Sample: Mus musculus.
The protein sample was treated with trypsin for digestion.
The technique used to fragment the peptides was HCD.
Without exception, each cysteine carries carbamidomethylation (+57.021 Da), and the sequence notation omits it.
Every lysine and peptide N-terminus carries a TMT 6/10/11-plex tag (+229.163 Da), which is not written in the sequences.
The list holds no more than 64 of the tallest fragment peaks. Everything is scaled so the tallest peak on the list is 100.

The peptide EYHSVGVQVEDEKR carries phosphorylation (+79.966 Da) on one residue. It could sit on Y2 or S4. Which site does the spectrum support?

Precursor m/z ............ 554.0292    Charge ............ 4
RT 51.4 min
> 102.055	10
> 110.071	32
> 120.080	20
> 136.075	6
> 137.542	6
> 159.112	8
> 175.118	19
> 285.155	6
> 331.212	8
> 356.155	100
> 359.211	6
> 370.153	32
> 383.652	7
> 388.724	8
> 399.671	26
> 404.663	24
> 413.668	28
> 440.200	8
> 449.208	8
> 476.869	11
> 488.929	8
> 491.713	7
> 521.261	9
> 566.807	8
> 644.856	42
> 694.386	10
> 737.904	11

The site is Y2: EY[Phospho]HSVGVQVEDEKR. Localization to Y2 is in line with b(3)^2 at 370.153 and y(11)^2 at 737.904; localization to S4 is not.

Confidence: 0.99
Marked peaks: 102.055 is E immonium; 110.071 is H immonium; 136.075 is Y immonium; 175.118 is y(1); 285.155 is int. GVQ; 331.212 is y(3)^2; 359.211 is b(1); 370.153 is b(3)^2; 388.724 is y(4)^2; 404.663 is b(4)-H2O^2; 413.668 is b(4)^2; 491.713 is b(6)^2; 566.807 is y(7)^2; 644.856 is y(9)^2; 694.386 is y(10)^2; 737.904 is y(11)^2